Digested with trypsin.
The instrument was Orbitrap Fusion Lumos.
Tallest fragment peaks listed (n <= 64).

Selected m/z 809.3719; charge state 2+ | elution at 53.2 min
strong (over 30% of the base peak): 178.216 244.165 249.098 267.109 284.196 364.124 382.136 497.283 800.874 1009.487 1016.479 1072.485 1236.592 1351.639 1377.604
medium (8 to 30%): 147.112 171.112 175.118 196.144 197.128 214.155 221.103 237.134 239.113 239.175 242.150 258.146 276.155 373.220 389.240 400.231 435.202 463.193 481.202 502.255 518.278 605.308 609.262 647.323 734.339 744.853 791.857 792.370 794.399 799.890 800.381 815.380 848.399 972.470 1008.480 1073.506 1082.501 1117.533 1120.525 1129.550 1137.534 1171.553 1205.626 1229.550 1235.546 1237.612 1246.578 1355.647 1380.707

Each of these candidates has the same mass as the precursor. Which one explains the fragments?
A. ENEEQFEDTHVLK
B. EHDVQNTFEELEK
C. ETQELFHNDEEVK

B fits best.

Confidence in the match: very strong, 99%
Assignments:
mz,ion
147.112,y1 +K
276.155,y2 +E
389.240,y3 +L
518.278,y4 +E
647.323,y5 +E
794.399,y6 +F
1009.487,y8 +NT
1137.534,y9 +Q
1236.592,y10 +V
1351.639,y11 +D
744.853,y12²⁺ +H
267.109,b2 +EH
382.136,b3 +D
481.202,b4 +V
609.262,b5 +Q
258.146,y2-H2O
1120.525,y9-NH3
249.098,b2-H2O
364.124,b3-H2O
463.193,b4-H2O
239.113,a2
800.381,parent-H2O²⁺
800.874,parent-NH3²⁺
Further peaks fit a co-eluting peptide: QLMETPANEMTPTR (2+, m/z 809.88): y1 175.118, b2 242.150, y3 373.220, y5 605.308, y9 1016.479, y10 1117.533, y11 1246.578, y12 1377.604